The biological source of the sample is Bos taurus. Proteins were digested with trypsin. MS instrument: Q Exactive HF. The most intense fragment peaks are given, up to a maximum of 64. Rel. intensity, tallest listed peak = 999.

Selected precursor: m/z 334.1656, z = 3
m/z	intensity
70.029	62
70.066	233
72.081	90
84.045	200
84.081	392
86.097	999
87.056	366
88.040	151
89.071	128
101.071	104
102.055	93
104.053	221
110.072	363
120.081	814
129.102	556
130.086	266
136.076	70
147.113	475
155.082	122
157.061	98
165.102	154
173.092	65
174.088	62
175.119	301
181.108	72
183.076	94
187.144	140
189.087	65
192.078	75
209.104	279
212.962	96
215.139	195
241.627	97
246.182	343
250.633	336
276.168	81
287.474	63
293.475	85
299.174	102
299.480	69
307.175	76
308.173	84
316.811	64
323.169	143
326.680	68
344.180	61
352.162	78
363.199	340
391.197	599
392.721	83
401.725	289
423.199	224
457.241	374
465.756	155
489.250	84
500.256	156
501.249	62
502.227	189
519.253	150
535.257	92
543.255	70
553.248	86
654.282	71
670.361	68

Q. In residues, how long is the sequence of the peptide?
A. Residues: 9.

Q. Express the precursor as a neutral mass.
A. Mass (neutral) 999.475 Da, computed as (m/z − 1.00728) × 3.

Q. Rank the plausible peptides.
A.
* NSEGLHSTR | high

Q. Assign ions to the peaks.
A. {"imm L/I": 86.10, "y7-H2O^2": 391.20, "a1": 87.06, "imm H": 110.07, "y3": 363.20, "y4^2": 250.63, "y1": 175.12, "imm E-H2O": 84.05, "y4": 500.26, "y4-H2O^2": 241.63, "imm E": 102.06, "internal GLH": 308.17, "y2": 276.17, "y5^2": 307.18, "y6-H2O^2": 326.68, "y6": 670.36, "a2": 174.09}

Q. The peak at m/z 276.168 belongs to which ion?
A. m/z 276.168 is identified as y2, representing the last 2 residues (TR), charge 1+.

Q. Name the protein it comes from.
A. Cytosolic phospholipase A2 (PLA2G4A, A4IFJ5), residues 177 to 185.

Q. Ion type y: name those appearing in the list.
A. y1, y2, y3, y4, y5 and y6.

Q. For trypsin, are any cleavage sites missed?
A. It has none.